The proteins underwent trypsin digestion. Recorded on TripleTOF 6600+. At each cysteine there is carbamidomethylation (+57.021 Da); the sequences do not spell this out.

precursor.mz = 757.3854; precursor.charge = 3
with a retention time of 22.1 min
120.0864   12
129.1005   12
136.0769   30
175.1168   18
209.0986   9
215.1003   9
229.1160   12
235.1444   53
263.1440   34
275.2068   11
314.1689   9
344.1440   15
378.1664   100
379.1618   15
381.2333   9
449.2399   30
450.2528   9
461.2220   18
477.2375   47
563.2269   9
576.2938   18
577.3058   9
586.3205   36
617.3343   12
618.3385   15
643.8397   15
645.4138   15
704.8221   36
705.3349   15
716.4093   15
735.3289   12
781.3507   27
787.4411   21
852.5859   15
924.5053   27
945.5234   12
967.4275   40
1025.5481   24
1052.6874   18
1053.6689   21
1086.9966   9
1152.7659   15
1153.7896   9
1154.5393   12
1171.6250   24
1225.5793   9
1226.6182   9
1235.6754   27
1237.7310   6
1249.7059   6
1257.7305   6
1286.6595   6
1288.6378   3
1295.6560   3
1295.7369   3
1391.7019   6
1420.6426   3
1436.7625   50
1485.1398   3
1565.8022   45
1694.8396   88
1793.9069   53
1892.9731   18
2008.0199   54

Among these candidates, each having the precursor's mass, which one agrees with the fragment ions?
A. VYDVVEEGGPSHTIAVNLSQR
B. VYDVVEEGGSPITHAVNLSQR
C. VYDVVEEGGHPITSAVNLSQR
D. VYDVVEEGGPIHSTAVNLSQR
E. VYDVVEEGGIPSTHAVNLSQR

B, peptide VYDVVEEGGSPITHAVNLSQR.

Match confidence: confident, 99%
Interpreted peaks: 175.12 [y_1], 617.33 [y_5], 716.41 [y_6], 787.44 [y_7], 924.51 [y_8], 1025.55 [y_9], 1235.68 [y_11], 618.34 [y_11++], 1436.76 [y_14], 1565.80 [y_15], 1694.84 [y_16], 1793.91 [y_17], 1892.97 [y_18], 2008.02 [y_19], 263.14 [b_2], 378.17 [b_3], 477.24 [b_4], 576.29 [b_5], 705.33 [b_6], 235.14 [a_2], 449.24 [a_4], 215.10 [internal DV], 229.12 [internal VE], 314.17 [internal DVV], 136.08 [immonium Y]